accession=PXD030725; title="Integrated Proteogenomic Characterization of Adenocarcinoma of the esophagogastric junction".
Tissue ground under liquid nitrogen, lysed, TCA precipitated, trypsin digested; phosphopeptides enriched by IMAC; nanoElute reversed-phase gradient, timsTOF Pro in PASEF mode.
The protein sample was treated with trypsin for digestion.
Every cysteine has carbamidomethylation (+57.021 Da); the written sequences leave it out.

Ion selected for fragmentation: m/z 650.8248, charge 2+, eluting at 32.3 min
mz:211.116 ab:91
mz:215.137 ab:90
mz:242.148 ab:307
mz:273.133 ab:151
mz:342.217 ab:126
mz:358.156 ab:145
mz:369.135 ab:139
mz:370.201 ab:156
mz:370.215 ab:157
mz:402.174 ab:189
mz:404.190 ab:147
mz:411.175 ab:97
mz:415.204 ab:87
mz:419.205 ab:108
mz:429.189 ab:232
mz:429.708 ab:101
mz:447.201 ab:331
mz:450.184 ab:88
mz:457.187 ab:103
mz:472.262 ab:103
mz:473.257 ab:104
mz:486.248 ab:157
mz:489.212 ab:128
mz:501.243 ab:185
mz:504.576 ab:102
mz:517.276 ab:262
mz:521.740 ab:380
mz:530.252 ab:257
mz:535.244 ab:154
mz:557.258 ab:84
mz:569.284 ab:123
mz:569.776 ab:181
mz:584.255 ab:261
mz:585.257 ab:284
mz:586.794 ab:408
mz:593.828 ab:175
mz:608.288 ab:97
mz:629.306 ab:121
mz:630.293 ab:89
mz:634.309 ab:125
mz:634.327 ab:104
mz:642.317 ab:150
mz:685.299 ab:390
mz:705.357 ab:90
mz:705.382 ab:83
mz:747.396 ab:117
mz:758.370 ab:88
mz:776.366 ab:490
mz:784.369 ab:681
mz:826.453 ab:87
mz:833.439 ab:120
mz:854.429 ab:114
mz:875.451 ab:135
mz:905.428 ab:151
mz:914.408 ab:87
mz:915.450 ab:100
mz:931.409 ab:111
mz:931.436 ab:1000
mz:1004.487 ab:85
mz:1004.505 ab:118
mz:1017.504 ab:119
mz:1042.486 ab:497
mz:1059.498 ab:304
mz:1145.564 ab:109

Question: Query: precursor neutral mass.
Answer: 1299.635 Da, calculated as (m/z − 1.00728) × 2.

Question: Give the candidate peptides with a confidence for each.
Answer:
1. GAIQFVTHYQH: very strong

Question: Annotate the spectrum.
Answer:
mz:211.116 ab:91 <unknown>
mz:215.137 ab:90 <unknown>
mz:242.148 ab:307 <b3+>
mz:273.133 ab:151 <unknown>
mz:342.217 ab:126 <unknown>
mz:358.156 ab:145 <unknown>
mz:369.135 ab:139 <unknown>
mz:370.201 ab:156 <unknown>
mz:370.215 ab:157 <unknown>
mz:402.174 ab:189 <internal THY>
mz:404.190 ab:147 <unknown>
mz:411.175 ab:97 <unknown>
mz:415.204 ab:87 <unknown>
mz:419.205 ab:108 <unknown>
mz:429.189 ab:232 <y3-H2O+>
mz:429.708 ab:101 <unknown>
mz:447.201 ab:331 <y3+>
mz:450.184 ab:88 <unknown>
mz:457.187 ab:103 <unknown>
mz:472.262 ab:103 <unknown>
mz:473.257 ab:104 <unknown>
mz:486.248 ab:157 <unknown>
mz:489.212 ab:128 <unknown>
mz:501.243 ab:185 <internal VTHY>
mz:504.576 ab:102 <unknown>
mz:517.276 ab:262 <b5+>
mz:521.740 ab:380 <y8-NH3++>
mz:530.252 ab:257 <y8++>
mz:535.244 ab:154 <unknown>
mz:557.258 ab:84 <unknown>
mz:569.284 ab:123 <unknown>
mz:569.776 ab:181 <unknown>
mz:584.255 ab:261 <y4+>
mz:585.257 ab:284 <unknown>
mz:586.794 ab:408 <y9++>
mz:593.828 ab:175 <unknown>
mz:608.288 ab:97 <unknown>
mz:629.306 ab:121 <unknown>
mz:630.293 ab:89 <unknown>
mz:634.309 ab:125 <unknown>
mz:634.327 ab:104 <unknown>
mz:642.317 ab:150 <precursor-NH3++>
mz:685.299 ab:390 <y5+>
mz:705.357 ab:90 <unknown>
mz:705.382 ab:83 <unknown>
mz:747.396 ab:117 <unknown>
mz:758.370 ab:88 <unknown>
mz:776.366 ab:490 <unknown>
mz:784.369 ab:681 <y6+>
mz:826.453 ab:87 <unknown>
mz:833.439 ab:120 <unknown>
mz:854.429 ab:114 <unknown>
mz:875.451 ab:135 <unknown>
mz:905.428 ab:151 <unknown>
mz:914.408 ab:87 <y7-NH3+>
mz:915.450 ab:100 <unknown>
mz:931.409 ab:111 <unknown>
mz:931.436 ab:1000 <y7+>
mz:1004.487 ab:85 <unknown>
mz:1004.505 ab:118 <unknown>
mz:1017.504 ab:119 <b9+>
mz:1042.486 ab:497 <y8-NH3+>
mz:1059.498 ab:304 <y8+>
mz:1145.564 ab:109 <b10+>

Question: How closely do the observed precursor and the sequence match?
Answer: Referenced to the computed m/z of 650.8253, the error is -0.7 ppm.